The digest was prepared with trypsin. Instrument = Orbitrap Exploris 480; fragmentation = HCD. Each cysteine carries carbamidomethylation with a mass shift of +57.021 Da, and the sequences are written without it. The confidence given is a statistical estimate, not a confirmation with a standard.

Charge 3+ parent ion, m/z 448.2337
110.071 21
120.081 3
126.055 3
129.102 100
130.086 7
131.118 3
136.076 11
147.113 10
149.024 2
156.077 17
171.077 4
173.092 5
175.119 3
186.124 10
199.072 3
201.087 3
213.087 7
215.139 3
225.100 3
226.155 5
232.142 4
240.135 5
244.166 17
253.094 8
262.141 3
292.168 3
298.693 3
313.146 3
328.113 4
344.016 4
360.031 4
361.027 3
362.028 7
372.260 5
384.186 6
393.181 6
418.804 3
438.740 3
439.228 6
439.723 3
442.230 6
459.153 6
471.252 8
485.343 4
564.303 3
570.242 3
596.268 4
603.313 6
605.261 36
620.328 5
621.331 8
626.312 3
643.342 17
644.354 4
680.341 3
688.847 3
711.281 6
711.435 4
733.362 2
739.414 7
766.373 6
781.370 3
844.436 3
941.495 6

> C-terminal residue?
K = lysine.

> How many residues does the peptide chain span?
The peptide is 12 residues long.

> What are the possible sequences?
ESGKPDDELKPK (99%)

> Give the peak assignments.
129.102 → y1-H2O+
130.086 → y1-NH3+
147.113 → y1+
199.072 → b2-H2O+
226.155 → y2-H2O+
244.166 → y2+
298.693 → y5-H2O++
372.260 → y3+
384.186 → b4-H2O+
442.230 → p-H2O+++
471.252 → y8++
485.343 → y4+
596.268 → b6-H2O+
844.436 → y7+
941.495 → y8+

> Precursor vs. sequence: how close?
The expected m/z is 448.2331, making the error +1.2 ppm.

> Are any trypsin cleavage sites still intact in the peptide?
None present.

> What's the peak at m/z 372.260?
The peak at m/z 372.260 is assigned to y3+, which represents the last 3 residues (KPK), charge 1+.

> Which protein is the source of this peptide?
Tyrosine--tRNA ligase, cytoplasmic (yars1, Q6TGS6), residues 474 to 485.